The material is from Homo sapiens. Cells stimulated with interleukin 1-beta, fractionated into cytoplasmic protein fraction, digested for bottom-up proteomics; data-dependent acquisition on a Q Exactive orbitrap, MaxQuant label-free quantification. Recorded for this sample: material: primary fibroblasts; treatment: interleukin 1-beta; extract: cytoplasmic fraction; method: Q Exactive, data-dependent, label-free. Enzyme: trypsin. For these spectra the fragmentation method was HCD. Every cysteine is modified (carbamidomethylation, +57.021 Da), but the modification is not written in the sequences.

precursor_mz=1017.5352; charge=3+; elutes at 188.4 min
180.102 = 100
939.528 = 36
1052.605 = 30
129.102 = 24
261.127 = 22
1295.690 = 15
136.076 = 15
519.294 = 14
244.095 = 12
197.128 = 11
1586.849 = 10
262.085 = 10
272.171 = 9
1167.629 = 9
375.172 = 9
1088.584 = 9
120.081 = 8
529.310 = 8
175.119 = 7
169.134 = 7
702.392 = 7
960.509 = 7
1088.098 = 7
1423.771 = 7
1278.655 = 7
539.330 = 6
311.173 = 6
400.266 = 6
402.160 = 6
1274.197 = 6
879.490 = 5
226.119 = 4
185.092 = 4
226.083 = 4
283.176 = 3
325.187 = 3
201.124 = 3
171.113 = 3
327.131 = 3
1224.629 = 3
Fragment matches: y1 175.119; y2 272.171; y3 400.266; y4 529.310; y8 939.528; y9 1052.605; y10 1167.629; y11 1295.690; y12 1423.771; y13 1586.849; y16 2+ 960.509; y19 2+ 1088.098; y23 2+ 1274.197; b2 261.127; b3 375.172; y11-NH3 1278.655; b2-CH4SO 197.128; b3-CH4SO 311.173; AV internal 171.113; M[Oxidation]N internal 262.085; Imm-Y 136.076
Putative peptide: LM[Oxidation]NETTAVALAYGIYKQDLPALEEKPR (prob. 99%)
Modifications: oxidation on M2; Chemical formula: C136H220N34O43S; Monoisotopic mass: 3049.5794 Da; Precursor mass error: +1.4 ppm; Intensity explained: 51%; Protein's organism: Homo sapiens; Observed mass: 3049.584 Da; Stretches of unproven order: L1-M2, T5-V8, A9-A11, Y12-I14, P20-E23